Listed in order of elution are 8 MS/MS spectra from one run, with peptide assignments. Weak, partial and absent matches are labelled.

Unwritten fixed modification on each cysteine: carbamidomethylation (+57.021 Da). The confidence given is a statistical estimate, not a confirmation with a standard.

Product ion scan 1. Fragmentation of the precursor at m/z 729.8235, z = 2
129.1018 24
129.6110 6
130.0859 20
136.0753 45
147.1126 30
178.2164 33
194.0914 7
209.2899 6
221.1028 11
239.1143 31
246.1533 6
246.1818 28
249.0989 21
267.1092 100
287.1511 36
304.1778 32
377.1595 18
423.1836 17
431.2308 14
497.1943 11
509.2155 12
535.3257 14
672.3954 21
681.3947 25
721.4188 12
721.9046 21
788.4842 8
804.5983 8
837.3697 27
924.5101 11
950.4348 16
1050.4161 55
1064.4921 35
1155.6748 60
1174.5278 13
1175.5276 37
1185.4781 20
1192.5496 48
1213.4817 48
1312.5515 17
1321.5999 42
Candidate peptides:
1. HEQNID(-h2o)CGGGYVK (prob. 85%)
2. another sequence or form (prob. 15%)
Monoisotopic mass: 1457.6358 Da | Intensity explained: 67% | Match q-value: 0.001 | Observed mass: 1457.632 Da
Fragment ions:
y_1 147.11
y_2 246.18
y_8 837.37
y_9 950.43
y_10 1064.49
y_11 1192.55
y_12 1321.60
b_2 267.11
b_4 509.22
b_9^2 497.19
b_10 1050.42
b_11 1213.48
b_12 1312.55
y_1-H2O 129.10
y_1-NH3 130.09
y_11-H2O 1174.53
y_11-NH3 1175.53
b_2-H2O 249.10
b_3-H2O 377.16
a_2 239.11
a_11 1185.48
Imm-Y 136.08

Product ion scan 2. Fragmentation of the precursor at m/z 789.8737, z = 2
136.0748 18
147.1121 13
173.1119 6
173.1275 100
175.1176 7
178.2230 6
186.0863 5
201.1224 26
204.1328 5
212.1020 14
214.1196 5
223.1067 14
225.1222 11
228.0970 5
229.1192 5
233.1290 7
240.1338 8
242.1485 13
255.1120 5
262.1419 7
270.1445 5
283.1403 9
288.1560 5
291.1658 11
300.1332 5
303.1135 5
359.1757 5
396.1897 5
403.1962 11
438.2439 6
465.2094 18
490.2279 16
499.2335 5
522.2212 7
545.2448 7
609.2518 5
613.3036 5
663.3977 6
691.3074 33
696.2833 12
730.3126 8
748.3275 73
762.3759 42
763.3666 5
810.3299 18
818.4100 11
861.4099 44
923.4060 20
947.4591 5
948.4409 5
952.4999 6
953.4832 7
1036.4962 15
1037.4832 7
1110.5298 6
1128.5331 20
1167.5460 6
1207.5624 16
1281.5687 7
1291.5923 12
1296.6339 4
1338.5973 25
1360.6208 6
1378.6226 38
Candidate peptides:
1. TVSYN(-nh3)GILGPECGTK (prob. 70%)
2. another sequence or form (prob. 30%)
Observed mass: 1577.733 Da
Fragment ions:
y_1 147.11
y_4 465.21
y_6 691.31
y_7 748.33
y_8 861.41
y_11 1128.53
y_12 1291.59
y_13 1378.62
b_2 201.12
b_3 288.16
y_7-H2O 730.31
y_11-H2O 1110.53
y_13-H2O 1360.62
b_3-H2O 270.14
a_2 173.13
Imm-Y 136.07

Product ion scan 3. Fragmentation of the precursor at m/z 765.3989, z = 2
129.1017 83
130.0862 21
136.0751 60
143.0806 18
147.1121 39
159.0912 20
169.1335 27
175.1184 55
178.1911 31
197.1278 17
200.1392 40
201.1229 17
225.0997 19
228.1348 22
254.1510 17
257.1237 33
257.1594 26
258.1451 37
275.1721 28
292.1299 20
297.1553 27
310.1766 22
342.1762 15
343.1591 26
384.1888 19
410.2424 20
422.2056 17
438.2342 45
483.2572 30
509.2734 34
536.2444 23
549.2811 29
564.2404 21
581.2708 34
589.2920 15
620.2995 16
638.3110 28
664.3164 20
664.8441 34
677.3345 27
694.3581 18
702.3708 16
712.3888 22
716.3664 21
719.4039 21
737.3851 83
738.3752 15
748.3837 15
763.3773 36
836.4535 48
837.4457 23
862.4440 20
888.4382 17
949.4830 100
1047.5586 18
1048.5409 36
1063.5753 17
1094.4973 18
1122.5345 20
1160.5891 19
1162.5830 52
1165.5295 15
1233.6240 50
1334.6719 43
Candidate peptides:
1. AANLN(-nh3)NLVVEAYQK (prob. 70%)
2. another sequence or form (prob. 30%)
Observed mass: 1528.783 Da
Fragment ions:
y_1 147.11
y_2 275.17
y_3 438.23
y_4 509.27
y_5 638.31
y_6 737.39
y_7 836.45
y_9 1063.58
y_10 1160.59
b_2 143.08
b_3 257.12
b_6 581.27
b_7 694.36
y_1-H2O 129.10
y_1-NH3 130.09
y_2-H2O 257.16
y_2-NH3 258.15
y_5-H2O 620.30
b_6-NH3 564.24
b_7-NH3 677.33
Imm-Y 136.08

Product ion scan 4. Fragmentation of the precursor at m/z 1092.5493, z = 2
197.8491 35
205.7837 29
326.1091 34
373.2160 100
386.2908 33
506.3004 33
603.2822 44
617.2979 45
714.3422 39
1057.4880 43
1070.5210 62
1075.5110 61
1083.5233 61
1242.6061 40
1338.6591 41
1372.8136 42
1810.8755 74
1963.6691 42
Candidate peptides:
1. SRGGLGEEAAEVLSIPEDTPR picked at isotope +1 (prob. 60%)
2. another sequence or form (prob. 40%)
Observed mass: 2183.084 Da (M+1 peak)
Fragment ions:
y_3 373.22
y_5 617.30
y_6 714.34
b_11 1057.49
b_18 1810.88
b_14-H2O 1338.66
prec-NH3^2 1083.52

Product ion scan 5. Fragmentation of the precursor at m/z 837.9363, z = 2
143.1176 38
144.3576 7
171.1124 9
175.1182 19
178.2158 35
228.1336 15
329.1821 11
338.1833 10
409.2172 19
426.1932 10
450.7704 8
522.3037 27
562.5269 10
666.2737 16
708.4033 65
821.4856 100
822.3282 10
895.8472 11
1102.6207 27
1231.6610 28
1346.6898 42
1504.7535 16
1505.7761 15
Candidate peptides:
1. GLGTDED(-h2o)AIISVLAYR (prob. 85%)
2. another sequence or form (prob. 15%)
Monoisotopic mass: 1673.8625 Da | Intensity explained: 80% | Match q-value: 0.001 | Observed mass: 1673.858 Da
Fragment ions:
y_1 175.12
y_2 338.18
y_3 409.22
y_4 522.30
y_6 708.40
y_7 821.49
y_10 1102.62
y_11 1231.66
y_12 1346.69
y_14 1504.75
b_2 171.11
b_3 228.13
b_4 329.18
b_5-H2O 426.19
a_2 143.12

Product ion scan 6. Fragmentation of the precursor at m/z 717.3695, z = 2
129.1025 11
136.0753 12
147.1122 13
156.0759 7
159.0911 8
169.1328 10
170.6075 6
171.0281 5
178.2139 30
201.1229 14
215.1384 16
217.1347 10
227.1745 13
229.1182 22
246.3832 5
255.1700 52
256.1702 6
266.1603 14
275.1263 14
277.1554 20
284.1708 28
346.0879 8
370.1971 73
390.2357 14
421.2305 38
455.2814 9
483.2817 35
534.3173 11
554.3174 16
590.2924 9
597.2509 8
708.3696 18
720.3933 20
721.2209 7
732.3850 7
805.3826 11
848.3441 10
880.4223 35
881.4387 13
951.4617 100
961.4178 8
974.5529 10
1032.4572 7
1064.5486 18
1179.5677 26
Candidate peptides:
1. (fo)-LLDIACWIHHK (prob. 90%)
Monoisotopic mass: 1432.7285 Da | Intensity explained: 71% | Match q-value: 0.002 | Observed mass: 1432.724 Da
Fragment ions:
y_1 147.11
y_2 284.17
y_3 421.23
y_4 534.32
y_5 720.39
y_6 880.42
y_7 951.46
y_8 1064.55
y_9 1179.57
y_9^2 590.29
b_2 255.17
b_3 370.20
b_4 483.28
b_5 554.32
y_1-H2O 129.10
y_2-H2O 266.16
a_2 227.17
prec-H2O^2 708.37
int. LD-CO 201.12
int. LD 229.12
int. HH 275.13
Imm-W 159.09

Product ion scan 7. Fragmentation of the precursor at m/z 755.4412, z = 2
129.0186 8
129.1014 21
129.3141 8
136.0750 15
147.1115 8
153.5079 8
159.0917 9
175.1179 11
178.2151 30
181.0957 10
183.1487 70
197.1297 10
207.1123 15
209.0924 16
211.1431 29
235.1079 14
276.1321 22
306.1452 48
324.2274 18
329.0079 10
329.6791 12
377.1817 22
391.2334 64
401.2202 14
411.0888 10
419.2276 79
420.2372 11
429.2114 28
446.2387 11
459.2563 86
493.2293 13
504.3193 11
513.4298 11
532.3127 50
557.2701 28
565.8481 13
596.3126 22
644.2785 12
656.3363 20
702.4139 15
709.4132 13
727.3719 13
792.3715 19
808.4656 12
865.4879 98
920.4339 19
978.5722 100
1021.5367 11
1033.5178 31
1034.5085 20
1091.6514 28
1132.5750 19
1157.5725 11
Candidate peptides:
1. (pyro)-EPPLLLGVLHPNTK (prob. 75%)
2. another sequence or form (prob. 25%)
Observed mass: 1508.868 Da
Fragment ions:
y_1 147.11
y_4 459.26
y_5 596.31
y_7 808.47
y_8 865.49
y_9 978.57
y_10 1091.65
b_2 209.09
b_3 306.15
b_4 419.23
b_5 532.31
b_7 702.41
y_1-H2O 129.10
b_4-H2O 401.22
b_11-H2O^2 565.85
a_2 181.10
a_4 391.23
a_5 504.32
int. PL-CO 183.15
int. PL 211.14
int. PLL 324.23

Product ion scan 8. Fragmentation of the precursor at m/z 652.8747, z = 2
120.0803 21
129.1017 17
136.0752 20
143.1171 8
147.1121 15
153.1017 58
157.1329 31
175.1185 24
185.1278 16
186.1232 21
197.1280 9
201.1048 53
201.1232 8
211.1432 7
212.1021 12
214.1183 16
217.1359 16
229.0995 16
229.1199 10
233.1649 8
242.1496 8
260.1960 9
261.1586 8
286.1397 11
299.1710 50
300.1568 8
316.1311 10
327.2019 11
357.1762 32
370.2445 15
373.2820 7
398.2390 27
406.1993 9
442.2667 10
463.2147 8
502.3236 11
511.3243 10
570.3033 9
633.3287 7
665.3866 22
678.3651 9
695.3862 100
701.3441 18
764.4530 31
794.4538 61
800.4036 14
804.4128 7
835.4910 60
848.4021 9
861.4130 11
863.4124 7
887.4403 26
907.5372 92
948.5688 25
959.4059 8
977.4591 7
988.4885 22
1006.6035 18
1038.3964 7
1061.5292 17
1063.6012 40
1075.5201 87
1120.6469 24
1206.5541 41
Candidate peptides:
1. AGIDLAVYELLK (prob. 99%)
Monoisotopic mass: 1303.7388 Da | Intensity explained: 21% | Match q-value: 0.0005 | Observed mass: 1303.735 Da
Fragment ions:
y_1 147.11
y_2 260.20
y_3 373.28
y_4 502.32
y_5 665.39
y_6 764.45
y_7 835.49
y_8 948.57
y_9 1063.60
b_3 242.15
b_4 357.18
y_1-H2O 129.10
Imm-Y 136.08

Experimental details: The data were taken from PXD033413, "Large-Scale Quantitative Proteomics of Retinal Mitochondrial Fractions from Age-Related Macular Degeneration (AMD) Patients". Origin (species): Homo sapiens. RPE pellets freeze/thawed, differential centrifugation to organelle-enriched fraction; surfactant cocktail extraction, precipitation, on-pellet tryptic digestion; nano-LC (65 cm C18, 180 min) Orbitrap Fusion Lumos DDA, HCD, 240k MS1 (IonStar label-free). Sample details: material: retinal pigment epithelium, organelle-enriched fraction; clinical group: early AMD (Minnesota Grading System stage 2). Digestion enzyme: trypsin. The mass spectrometer was Orbitrap Fusion Lumos.